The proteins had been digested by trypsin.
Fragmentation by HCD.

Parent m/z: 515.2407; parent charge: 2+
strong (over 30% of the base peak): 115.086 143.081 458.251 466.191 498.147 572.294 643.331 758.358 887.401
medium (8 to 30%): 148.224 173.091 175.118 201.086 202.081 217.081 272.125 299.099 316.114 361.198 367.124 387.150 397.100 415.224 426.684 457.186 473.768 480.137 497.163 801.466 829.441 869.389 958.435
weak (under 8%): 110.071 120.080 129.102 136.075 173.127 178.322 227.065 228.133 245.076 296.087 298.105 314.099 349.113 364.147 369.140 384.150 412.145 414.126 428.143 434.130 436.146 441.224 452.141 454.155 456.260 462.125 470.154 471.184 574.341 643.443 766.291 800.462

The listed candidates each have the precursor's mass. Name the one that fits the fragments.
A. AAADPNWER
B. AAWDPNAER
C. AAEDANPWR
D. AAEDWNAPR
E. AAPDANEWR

Answer: C
Ion types: b and y; matched: 4 for A, 4 for B, 11 for C, 8 for D and 5 for E.

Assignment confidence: firm
Marked peaks: 115.086 -> a2; 143.081 -> b2; 173.091 -> internal AE-CO; 175.118 -> y1; 201.086 -> internal AE; 217.081 -> internal ED-CO; 227.065 -> internal ED-H2O; 245.076 -> internal ED; 272.125 -> b3; 298.105 -> internal AED-H2O; 316.114 -> internal AED; 361.198 -> y2; 369.140 -> b4-H2O; 387.150 -> b4; 441.224 -> y3-NH3; 458.251 -> y3; 572.294 -> y4; 643.331 -> y5; 758.358 -> y6; 869.389 -> y7-H2O; 887.401 -> y7; 958.435 -> y8